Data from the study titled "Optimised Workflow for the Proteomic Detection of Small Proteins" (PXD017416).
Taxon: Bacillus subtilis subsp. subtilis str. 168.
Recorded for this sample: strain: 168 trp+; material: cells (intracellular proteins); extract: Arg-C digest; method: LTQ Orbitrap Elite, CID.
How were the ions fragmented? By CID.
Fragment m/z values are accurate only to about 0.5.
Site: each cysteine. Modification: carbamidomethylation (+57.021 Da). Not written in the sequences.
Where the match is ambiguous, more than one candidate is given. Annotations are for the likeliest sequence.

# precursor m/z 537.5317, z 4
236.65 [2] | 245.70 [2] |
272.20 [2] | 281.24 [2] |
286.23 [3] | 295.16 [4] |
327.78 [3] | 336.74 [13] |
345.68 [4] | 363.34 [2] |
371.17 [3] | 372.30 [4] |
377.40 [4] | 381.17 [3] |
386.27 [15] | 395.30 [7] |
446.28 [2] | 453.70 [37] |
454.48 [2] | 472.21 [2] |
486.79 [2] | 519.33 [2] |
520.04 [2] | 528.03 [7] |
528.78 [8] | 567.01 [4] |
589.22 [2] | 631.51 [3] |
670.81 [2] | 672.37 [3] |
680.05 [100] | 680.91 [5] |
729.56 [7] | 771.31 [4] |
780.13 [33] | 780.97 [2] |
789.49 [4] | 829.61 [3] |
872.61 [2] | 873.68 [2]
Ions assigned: 446.28 y4+, 281.24 y5++, 567.01 y11++, 631.51 y12++, 680.05 y13++, 453.70 y13+++, 780.13 y15++, 829.61 y16++, 295.16 b5++, 345.68 b6++, 789.49 b7+, 371.17 b3-H2O+, 472.21 b4-H2O+, 672.37 b6-H2O+, 336.74 b6-H2O++, 386.27 b7-H2O++
Top hit: HNHTVTVPEGETVKGDVTVK
Match confidence: 0.99
Modified residues: none | Precursor error: -1.9 ppm | Backbone bonds with an ion: 8 of 19 | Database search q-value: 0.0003 | From protein: Anti-sigma-W factor RsiW (rsiW, Q45588) | Order taken from the database: H1-T4, G10-G15, V17-K20